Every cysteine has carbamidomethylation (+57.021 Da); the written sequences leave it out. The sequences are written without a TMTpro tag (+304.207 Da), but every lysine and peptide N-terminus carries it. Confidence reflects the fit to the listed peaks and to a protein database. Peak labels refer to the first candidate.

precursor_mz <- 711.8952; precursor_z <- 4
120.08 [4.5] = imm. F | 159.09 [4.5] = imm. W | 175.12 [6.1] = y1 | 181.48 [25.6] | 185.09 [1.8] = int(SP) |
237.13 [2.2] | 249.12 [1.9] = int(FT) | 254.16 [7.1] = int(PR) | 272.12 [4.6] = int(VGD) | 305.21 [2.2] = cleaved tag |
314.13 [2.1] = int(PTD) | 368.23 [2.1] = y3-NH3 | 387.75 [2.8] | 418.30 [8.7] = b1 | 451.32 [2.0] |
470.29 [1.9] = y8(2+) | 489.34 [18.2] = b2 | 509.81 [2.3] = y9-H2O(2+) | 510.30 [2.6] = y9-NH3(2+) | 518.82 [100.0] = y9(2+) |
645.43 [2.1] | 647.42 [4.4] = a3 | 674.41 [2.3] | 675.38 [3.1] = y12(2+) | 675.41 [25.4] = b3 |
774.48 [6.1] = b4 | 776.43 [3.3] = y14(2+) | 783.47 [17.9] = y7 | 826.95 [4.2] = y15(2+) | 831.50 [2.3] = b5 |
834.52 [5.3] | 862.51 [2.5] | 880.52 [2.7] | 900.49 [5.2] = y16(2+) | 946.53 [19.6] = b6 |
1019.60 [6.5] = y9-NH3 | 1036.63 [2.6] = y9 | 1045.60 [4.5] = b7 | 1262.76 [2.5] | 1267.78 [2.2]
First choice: LAWVGDVFTTTPTDPRPLTSPLR
Assignment confidence: 99%
Not ruled out: none close
Chemical formula: C124[13C]7H207N31[15N]2O37; Calculated monoisotopic mass: 2843.5506 Da; Matched intensity: 84%; Bonds covered: 14 of 22; From protein: Protein PRRC2A (Prrc2a, Q7TSC1); Residues: 789-811; Measured neutral mass: 2843.552 Da; Order not shown by the fragments: P12-D14, P17-L22

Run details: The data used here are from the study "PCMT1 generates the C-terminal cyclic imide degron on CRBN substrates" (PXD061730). The study's record names Homo sapiens and Mus musculus. The study tests whether the enzyme PCMT1 forms the C-terminal cyclic imide degron recognised by cereblon (CRBN), and how PCMT1 and CRBN regulate substrates such as GLUL and PPA1. The deposited runs are high-pH fractions of one TMT-multiplexed proteome of hippocampus from wild-type and Crbn knockout mice, with 4 mice per genotype. The sample: run type: fraction series; material: hippocampus; tmt channels: wild type and Crbn knockout mice (4 each); fraction: 10. The protease used was trypsin. Spectra from Orbitrap Eclipse, fragmentation method HCD.